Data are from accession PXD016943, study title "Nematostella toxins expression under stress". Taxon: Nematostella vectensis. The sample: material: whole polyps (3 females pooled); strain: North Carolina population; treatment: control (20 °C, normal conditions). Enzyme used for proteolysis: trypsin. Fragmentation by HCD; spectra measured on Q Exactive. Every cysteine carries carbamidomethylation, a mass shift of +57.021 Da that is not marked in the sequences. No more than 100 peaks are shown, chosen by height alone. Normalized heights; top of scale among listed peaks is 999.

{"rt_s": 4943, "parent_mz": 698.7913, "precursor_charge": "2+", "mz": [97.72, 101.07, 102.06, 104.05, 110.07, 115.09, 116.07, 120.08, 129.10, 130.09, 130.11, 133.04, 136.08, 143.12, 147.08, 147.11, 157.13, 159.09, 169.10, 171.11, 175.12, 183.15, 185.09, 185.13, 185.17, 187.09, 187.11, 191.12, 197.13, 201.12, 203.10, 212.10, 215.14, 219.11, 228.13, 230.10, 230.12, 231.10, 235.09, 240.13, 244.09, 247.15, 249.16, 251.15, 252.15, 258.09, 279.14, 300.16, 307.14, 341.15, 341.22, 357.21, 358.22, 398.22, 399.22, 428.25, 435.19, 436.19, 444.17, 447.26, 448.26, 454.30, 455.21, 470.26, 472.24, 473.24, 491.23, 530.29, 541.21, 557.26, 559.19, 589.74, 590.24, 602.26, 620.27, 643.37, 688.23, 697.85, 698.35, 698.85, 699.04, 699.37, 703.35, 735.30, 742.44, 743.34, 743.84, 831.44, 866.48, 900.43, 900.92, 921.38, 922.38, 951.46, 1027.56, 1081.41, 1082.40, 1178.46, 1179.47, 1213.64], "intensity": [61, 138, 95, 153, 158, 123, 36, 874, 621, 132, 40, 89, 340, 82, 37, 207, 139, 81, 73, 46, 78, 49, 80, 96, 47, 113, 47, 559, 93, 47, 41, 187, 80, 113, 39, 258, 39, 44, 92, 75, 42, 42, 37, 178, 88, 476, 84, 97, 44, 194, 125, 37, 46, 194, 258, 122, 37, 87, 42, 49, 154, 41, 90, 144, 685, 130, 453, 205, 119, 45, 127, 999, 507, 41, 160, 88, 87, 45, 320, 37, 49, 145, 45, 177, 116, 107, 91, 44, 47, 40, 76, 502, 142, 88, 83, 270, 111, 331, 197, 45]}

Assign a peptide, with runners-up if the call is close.
AFPCWDEPSCK
P(correct): 0.99

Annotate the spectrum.
immonium E (102.06), immonium F (120.08), y1-H2O (129.10), y1-NH3 (130.09), y1-H2O isotope (130.11), immonium C(cam) (133.04), y1 (147.11), immonium W (159.09), a2 (191.12), b2 (219.11), y2 (307.14), int. PCW (444.17), y4 (491.23), y8++ (541.21), int. PCWD (559.19), y9++ (589.74), y9++ isotope (590.24), y5-H2O (602.26), y5 (620.27), y6 (735.30), y7 (921.38), y7 isotope (922.38), y8 (1081.41), y9 (1178.46), y9 isotope (1179.47)